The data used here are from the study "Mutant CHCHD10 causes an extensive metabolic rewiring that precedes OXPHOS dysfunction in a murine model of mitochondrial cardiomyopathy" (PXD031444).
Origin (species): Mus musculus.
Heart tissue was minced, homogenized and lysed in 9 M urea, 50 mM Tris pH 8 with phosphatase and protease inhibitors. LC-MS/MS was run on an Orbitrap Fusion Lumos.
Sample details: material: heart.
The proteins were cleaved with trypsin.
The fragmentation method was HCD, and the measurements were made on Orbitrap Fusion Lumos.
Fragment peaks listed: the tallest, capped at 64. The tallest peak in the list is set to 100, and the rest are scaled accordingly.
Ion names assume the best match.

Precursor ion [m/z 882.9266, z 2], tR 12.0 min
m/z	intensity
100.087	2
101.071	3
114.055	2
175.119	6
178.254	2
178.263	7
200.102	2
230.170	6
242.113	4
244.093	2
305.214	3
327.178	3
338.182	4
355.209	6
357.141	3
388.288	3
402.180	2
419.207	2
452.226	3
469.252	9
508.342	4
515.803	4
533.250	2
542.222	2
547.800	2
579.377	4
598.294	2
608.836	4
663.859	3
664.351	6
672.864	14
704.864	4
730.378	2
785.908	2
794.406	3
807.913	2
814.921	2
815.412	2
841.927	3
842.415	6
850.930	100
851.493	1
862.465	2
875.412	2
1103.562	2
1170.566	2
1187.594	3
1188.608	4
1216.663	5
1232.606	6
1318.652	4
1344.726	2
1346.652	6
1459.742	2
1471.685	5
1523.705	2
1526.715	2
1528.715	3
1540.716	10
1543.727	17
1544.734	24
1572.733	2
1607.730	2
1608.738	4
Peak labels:
- p-CH4SO++, 850.930
- y9-CH4SO++, 672.864
- y4-CH4SO, 469.252
- y3-CH4SO, 355.209
- b9, 1346.652
- y1, 175.119
- b8, 1232.606
- y8-CH4SO, 1216.663
- b2, 242.113
- y6-CH4SO++, 515.803
- a9, 1318.652
- y9++, 704.864
- immonium Q, 101.071
- intact tag, 305.214
- b3, 357.141
- y3-NH3, 402.180
- y6++, 547.800
- y3, 419.207
- b1, 114.055
- b7, 1103.562
- y4, 533.250
- y10-CH4SO, 1459.742
- b5, 542.222
- y5-CH4SO, 598.294
- b11-H2O, 1572.733
- y9-CH4SO, 1344.726
Putative peptide: [Acetyl]-AQDQGEK[TMTpro]ENPM[Oxidation]R (90%)
PTMs: acetylation on the N-terminus, a TMTpro tag on K7 and oxidation on M11; Molecular formula: C65[13C]7H118N20[15N]2O27S; Monoisotopic mass: 1763.8433 Da; Bond coverage: 9 of 11; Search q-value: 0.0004; Protein: Large ribosomal subunit protein uL5 (Rpl11, Q9CXW4); Position in protein: 2-13; Organism: Mus musculus; Order not shown by the fragments: Q4-G5, P10-M11